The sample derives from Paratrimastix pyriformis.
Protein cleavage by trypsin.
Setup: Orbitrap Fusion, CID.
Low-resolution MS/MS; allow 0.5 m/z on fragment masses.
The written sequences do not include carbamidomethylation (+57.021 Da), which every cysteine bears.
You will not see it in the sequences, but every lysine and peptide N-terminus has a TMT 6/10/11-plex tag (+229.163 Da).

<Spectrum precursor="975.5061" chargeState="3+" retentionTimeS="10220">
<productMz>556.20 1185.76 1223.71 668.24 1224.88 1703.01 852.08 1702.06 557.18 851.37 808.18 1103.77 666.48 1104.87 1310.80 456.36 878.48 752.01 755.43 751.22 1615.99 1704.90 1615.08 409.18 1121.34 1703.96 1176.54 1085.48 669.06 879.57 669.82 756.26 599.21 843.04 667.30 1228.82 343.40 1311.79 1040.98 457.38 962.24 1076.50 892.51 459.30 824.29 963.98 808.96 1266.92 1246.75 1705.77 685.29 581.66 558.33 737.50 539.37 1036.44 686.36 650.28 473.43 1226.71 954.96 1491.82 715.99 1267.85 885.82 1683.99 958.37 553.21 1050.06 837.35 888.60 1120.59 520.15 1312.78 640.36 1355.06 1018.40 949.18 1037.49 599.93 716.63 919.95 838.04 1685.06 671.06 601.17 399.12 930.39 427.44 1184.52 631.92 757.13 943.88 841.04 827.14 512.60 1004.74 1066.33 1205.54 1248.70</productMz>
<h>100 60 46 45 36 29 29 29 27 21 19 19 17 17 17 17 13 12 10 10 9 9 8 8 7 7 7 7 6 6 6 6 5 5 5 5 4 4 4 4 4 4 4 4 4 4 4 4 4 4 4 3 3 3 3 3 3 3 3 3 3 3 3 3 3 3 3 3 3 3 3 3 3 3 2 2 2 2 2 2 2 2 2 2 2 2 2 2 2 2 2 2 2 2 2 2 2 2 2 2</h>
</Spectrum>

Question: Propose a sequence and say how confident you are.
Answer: LLPLPDPQPDDALSPPTTAAEPPVDE
Match probability: 99%

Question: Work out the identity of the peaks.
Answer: {"y4": 459.30, "y5": 556.20, "y6": 685.29, "y12": 1223.71, "y13": 1310.80, "b1": 343.40, "b2": 456.36, "b4": 666.48, "b6": 878.48, "b8": 1103.77, "b13": 1615.08, "b13++": 808.18, "b14": 1702.06, "b14++": 851.37, "b2 iso1": 457.38, "y5 iso1": 557.18, "b6 iso1": 879.57, "y12 iso1": 1224.88, "y13 iso1": 1311.79, "b13 iso1": 1615.99, "b14 iso1": 1703.01}

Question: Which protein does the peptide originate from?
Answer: RNA ligase, T4 RnlA family (PAPYR_1243, A0ABQ8USG6), residues 468 to 493.

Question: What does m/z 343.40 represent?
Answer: Ion: b1. m/z: 343.40. Corresponds to the first residue (L), charge 1+.

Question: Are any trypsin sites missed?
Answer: No.